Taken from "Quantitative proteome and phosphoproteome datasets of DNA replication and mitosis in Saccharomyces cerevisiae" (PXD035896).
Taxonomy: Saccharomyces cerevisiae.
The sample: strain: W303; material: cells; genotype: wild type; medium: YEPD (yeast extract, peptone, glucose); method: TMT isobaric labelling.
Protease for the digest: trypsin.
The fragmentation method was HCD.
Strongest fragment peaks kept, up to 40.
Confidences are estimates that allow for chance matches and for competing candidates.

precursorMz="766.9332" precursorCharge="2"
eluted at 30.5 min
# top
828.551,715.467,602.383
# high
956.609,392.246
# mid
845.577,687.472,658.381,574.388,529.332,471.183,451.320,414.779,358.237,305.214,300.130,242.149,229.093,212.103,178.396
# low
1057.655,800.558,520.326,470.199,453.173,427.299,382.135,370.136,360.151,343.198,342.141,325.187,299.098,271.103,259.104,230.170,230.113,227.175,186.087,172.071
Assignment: [TMTpro]-SPIILQTSNGGAA
ID confidence: 0.99
Modifications: a TMTpro tag on the N-terminus
Molecular formula: C60[13C]7H114N16[15N]2O22
Calculated monoisotopic mass: 1531.8531 Da
Error: -0.8 ppm
Matched intensity: 79%
Bonds covered: 6 of 12
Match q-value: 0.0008
Source protein: Fructose-bisphosphate aldolase (FBA1, P14540)
Observed mass: 1531.852 Da
Termini: one end was not made by the enzyme
Residues the ladder does not order: P2-I3, S8-A13
Interpreted peaks: 392.246 b1 +[TMTpro]-S | 602.383 b3 +PI | 715.467 b4 +I | 828.551 b5 +L | 956.609 b6 +Q | 1057.655 b7 +T | 574.388 a3 | 687.472 a4 | 800.558 a5 | 172.071 int. NG | 186.087 int. GGA | 212.103 int. QT-18 | 227.175 int. II | 229.093 int. NGG | 230.113 int. QT | 242.149 int. LQ | 259.104 int. SNG | 300.130 int. NGGA | 325.187 int. LQT-18 | 343.198 int. LQT | 360.151 int. TSNG | 305.214 tag ion